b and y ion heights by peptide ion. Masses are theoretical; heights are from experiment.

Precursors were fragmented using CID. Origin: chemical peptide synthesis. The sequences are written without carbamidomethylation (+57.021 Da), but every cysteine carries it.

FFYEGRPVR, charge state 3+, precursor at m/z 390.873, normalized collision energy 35
175.119	1	y1
186.124	1	y3^2
264.174	1	y4^2
274.187	1	y2
292.685	8	y5^2
295.144	11	b2
357.206	2	y6^2
371.240	1	y3
400.690	1	b6^2
438.738	100	y7^2
449.216	1	b7^2
458.207	1	b3
512.272	22	y8^2
527.341	1	y4
584.363	1	y5
587.250	1	b4
644.271	1	b5

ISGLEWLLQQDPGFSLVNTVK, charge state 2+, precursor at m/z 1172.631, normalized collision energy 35
347.229	1	y3
371.229	1	b4
461.272	8	y4
500.271	4	b5
531.303	2	y10^2
560.340	7	y5
673.424	8	y6
686.351	10	b6
760.456	15	y7
773.417	2	y14^2
799.435	23	b7
907.525	7	y8
912.519	27	b8
964.546	10	y9
987.520	4	y17^2
1040.578	32	b9
1061.599	100	y10
1072.573	9	y19^2
1176.626	2	y11
1283.663	39	b11
1304.684	43	y12
1380.716	8	b12
1432.743	33	y13
1437.737	4	b13
1545.827	33	y14
1584.806	10	b14
1658.911	10	y15
1671.838	2	b15
1784.922	3	b16
1844.990	3	y16
1883.990	9	b17
1998.033	3	b18

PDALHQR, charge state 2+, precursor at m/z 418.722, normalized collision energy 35
175.119	17	y1
213.087	45	b2
277.164	5	y4^2
284.124	57	b3
303.178	45	y2
312.682	74	y5^2
370.196	48	y6^2
397.208	37	b4
440.236	100	y3
534.267	24	b5
553.320	36	y4
624.358	85	y5
662.326	12	b6
739.385	35	y6

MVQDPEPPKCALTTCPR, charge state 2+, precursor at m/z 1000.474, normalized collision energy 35
359.175	1	b3
432.202	2	y3
474.202	6	b4
489.728	1	y8^2
511.752	1	b9^2
533.250	3	y4
553.776	3	y9^2
571.254	1	b5
602.302	2	y10^2
634.298	5	y5
650.829	100	y11^2
700.297	7	b6
715.350	2	y12^2
734.352	1	b13^2
747.382	4	y6
763.876	67	y13^2
797.350	1	b7
818.419	5	y7
821.390	6	y14^2
885.419	9	y15^2
894.403	1	b8
934.953	1	y16^2
978.450	13	y8
1022.498	1	b9
1106.545	2	y9
1182.528	1	b10
1203.597	8	y10
1253.565	1	b11
1300.650	44	y11
1366.649	2	b12
1429.693	2	y12
1467.697	1	b13
1526.745	17	y13
1568.745	1	b14
1641.772	2	y14
1728.775	1	b15
1769.831	1	y15
1825.828	1	b16

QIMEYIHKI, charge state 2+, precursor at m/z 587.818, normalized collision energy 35
242.150	14	b2
260.197	31	y2
337.205	2	y5^2
373.190	5	b3
397.256	55	y3
401.727	13	y6^2
458.223	7	b7^2
467.247	19	y7^2
502.233	29	b4
510.340	24	y4
522.271	100	b8^2
665.296	7	b5
673.403	39	y5
778.380	44	b6
802.446	29	y6
915.439	18	b7
933.486	67	y7
1043.534	3	b8
1046.570	3	y8

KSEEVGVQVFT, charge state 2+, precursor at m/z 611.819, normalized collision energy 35
216.134	1	b2
267.134	26	y2
287.148	1	b5^2
345.177	2	b3
365.193	1	b7^2
366.202	3	y3
429.222	3	b8^2
474.219	10	b4
478.756	32	b9^2
494.261	40	y4
552.290	100	b10^2
573.288	32	b5
593.329	6	y5
630.309	4	b6
650.351	11	y6
729.378	65	b7
749.419	9	y7
857.436	28	b8
878.462	2	y8
956.505	82	b9
1007.504	1	y9
1094.536	1	y10
1103.573	8	b10

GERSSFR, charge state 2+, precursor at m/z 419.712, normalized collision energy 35
175.119	20	y1
187.071	20	b2
259.122	1	b5^2
322.187	3	y2
326.680	21	y5^2
343.172	1	b3
391.201	100	y6^2
409.219	2	y3
430.204	1	b4
496.251	1	y4
517.237	1	b5
652.353	25	y5
664.305	9	b6
781.395	1	y6